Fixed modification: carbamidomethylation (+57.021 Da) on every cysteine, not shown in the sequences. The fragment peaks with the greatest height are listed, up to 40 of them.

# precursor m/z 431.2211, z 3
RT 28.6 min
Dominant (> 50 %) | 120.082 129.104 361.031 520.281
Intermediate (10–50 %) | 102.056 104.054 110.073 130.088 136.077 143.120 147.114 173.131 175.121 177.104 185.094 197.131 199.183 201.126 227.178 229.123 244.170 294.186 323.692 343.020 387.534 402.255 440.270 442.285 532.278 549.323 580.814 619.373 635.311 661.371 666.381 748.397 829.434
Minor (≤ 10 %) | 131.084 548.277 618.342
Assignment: MPSFYSHGLPR
Confidence: likely
Ion assignments: 104.054 immonium M | 110.073 immonium H | 120.082 immonium F | 136.077 immonium Y | 175.121 y1 | 442.285 y4 | 532.278 y9++ | 580.814 y10++ | 666.381 y6 | 829.434 y7

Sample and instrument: Sample origin: Homo sapiens. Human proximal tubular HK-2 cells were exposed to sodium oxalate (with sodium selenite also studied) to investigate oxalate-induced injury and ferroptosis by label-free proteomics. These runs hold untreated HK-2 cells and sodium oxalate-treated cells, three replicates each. Protease for the digest: trypsin. Instrument: Q Exactive (fragmentation by HCD).